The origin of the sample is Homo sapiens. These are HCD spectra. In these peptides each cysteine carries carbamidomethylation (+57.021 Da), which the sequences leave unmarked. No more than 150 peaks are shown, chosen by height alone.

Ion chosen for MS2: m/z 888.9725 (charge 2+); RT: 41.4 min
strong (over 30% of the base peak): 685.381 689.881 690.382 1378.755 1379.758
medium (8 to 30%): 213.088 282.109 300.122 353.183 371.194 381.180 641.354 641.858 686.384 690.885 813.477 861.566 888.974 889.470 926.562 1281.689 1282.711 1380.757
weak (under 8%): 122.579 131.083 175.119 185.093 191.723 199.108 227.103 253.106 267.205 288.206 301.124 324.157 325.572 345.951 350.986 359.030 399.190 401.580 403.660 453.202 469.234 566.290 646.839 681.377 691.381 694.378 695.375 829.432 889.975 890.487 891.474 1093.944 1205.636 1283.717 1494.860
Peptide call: PDSVPPEELKPYHIR (secure)
Modifications: none
Molecular formula: C81H125N21O24
Bond coverage: 9 of 14
Protein's organism: Homo sapiens
Neutral mass: 1775.930 Da
Residues the ladder does not order: P1-D2, P6-E8, P11-H13
Fragment ions: 175.119: y1+, 185.093: a2+, 199.108: int. PE-CO, 213.088: b2+, 227.103: int. PE, 282.109: b3-H2O+, 288.206: y2+, 300.122: b3+, 301.124: b3+ 13C, 324.157: int. PPE, 371.194: a4+, 381.180: b4-H2O+, 399.190: b4+, 453.202: int. PPEE, 469.234: int. PEEL, 641.354: y10++, 641.858: y10++ 13C, 685.381: y5+, 686.384: y5+ 13C, 689.881: y11++, 690.382: y11++ 13C, 690.885: y11++ 13C2, 691.381: y11++ 13C3, 694.378: int. PPEELK, 695.375: int. PPEELK 13C, 813.477: y6+, 888.974: parent++, 889.470: parent++ 13C, 889.975: parent++ 13C2, 926.562: y7+, 1378.755: y11+, 1379.758: y11+ 13C, 1380.757: y11+ 13C2